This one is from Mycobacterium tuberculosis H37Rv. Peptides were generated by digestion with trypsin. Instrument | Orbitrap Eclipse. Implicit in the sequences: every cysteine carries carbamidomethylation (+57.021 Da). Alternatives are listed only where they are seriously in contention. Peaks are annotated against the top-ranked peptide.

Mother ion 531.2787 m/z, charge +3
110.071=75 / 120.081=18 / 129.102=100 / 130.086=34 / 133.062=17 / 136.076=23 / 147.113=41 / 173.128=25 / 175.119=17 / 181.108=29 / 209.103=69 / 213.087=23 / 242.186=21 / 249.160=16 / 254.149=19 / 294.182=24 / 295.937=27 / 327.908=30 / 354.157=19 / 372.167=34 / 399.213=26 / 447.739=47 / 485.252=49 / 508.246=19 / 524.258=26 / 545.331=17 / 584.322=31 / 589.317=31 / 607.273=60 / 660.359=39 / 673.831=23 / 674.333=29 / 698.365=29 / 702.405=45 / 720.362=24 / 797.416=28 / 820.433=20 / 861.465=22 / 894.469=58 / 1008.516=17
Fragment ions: y_1 (147.113) | y_5 (545.331) | y_6 (660.359) | y_7 (797.416) | y_7²⁺ (399.213) | y_8 (894.469) | y_8²⁺ (447.739) | y_9 (1008.516) | b_2 (209.103) | b_3 (372.167) | b_4 (485.252) | b_5 (584.322) | b_6 (698.365) | b_9²⁺ (524.258) | b_12²⁺ (673.831) | y_1-H2O (129.102) | y_1-NH3 (130.086) | b_3-H2O (354.157) | a_2 (181.108) | H immonium (110.071) | Y immonium (136.076) | b_12²⁺ isotope (674.333)
Potential peptides:
  HAYLVNPHDLEGVK, 99%
Elemental formula: C72H110N20O21
Explained intensity: 65%
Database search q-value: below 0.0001
Protein: Trehalose-6-phosphate synthase (otsA, P9WN11)
Residues: 437-450
Species: Mycobacterium tuberculosis
Measured neutral mass: 1590.814 Da